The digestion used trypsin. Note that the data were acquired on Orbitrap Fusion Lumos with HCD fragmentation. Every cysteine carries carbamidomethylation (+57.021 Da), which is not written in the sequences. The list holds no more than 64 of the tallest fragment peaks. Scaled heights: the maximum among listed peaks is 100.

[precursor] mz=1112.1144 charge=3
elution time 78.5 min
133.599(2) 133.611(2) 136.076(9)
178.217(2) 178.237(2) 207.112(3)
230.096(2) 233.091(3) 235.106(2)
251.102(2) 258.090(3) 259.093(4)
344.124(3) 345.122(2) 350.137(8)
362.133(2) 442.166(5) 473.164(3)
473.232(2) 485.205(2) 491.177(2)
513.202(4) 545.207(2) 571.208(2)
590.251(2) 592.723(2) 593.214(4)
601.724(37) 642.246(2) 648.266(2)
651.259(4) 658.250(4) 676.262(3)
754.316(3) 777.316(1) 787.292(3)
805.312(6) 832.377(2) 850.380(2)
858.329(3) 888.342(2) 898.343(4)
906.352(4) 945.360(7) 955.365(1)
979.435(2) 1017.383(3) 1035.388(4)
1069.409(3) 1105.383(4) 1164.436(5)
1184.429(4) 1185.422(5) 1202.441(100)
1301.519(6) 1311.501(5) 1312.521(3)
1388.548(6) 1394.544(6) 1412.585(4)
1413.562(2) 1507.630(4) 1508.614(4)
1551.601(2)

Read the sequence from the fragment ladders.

A neutral mass of 3333.321 Da follows from the precursor at m/z 1112.1144 with charge 3+.

The y ladder begins at 19.018 (water plus a proton) and is read from the C-terminus:
y ion 442.166: +423.148 = a gap (residues unknown)
y ion 571.208: +129.042 = E
y ion 658.250: +87.042 = S
y ion 787.292: +129.042 = E
y ion 858.329: +71.037 = A
y ion 945.360: +87.031 = S
y ion 1105.383: +160.023 = C(+57.02)
y ion 1202.441: +97.058 = P
y ion 1301.519: +99.078 = V
y ion 1388.548: +87.029 = S
y ion 1551.601: +163.053 = Y
Subtracting the last y ion from MH+: 1782.73 = a gap (residues unknown)

For the b series, read from the N-terminus and start from a proton (1.007):
b2 235.106: +234.099 = tentatively A + Y, or F + S, or H + P, order unknown
b3 350.137: +115.031 = D
b4 513.202: +163.065 = Y
b5 676.262: +163.060 = Y
b6 805.312: +129.050 = E
b7 906.352: +101.040 = T
b8 1035.388: +129.036 = E
b9 1164.436: +129.048 = E
b10 1311.501: +147.065 = F

Across the two ladders, b 1311.501 to the complement of y 1551.601: 472.23 = a gap (residues unknown)

These singly charged ions give only part of the sequence: [234.099 Da]DYYETEEF[472.23 Da]YSVPCSAESE[423.148 Da].

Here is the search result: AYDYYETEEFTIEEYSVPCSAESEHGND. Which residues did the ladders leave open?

234.099 Da is AY, whose residues add up to 234.100.
472.23 Da is TIEE, whose residues add up to 472.217.
423.148 Da is HGND, whose residues add up to 423.150.
Its calculated mass is 3333.309 Da, and the precursor gives 3333.321.

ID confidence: 99%
Annotation: y11 = 1202.441, y11++ = 601.724, imm(Y) = 136.076, b3 = 350.137, y9 = 945.360, y12 = 1301.519, y13 = 1388.548, b11-H2O = 1394.544, b6 = 805.312, y11-NH3 = 1185.422, y4 = 442.166, b9 = 1164.436, b10 = 1311.501, b12-H2O = 1507.630, internal EE = 259.093, y10 = 1105.383, b8 = 1035.388, b4 = 513.202, y11-NH3++ = 593.214, y11-H2O = 1184.429, y6 = 658.250, y12++ = 651.259, b7 = 906.352, y7 = 787.292, a2 = 207.112, internal PC = 258.090, y8 = 858.329, internal YS-H2O = 233.091, b5 = 676.262, b8-H2O = 1017.383, internal PCSAE = 545.207, b2 = 235.106, a5 = 648.266, y5 = 571.208, y14 = 1551.601, internal YS = 251.102, a4 = 485.205, y12-H2O++ = 642.246, internal PCS = 345.122, b7-H2O = 888.342, y11-H2O++ = 592.723, internal PC-CO = 230.096, a6 = 777.316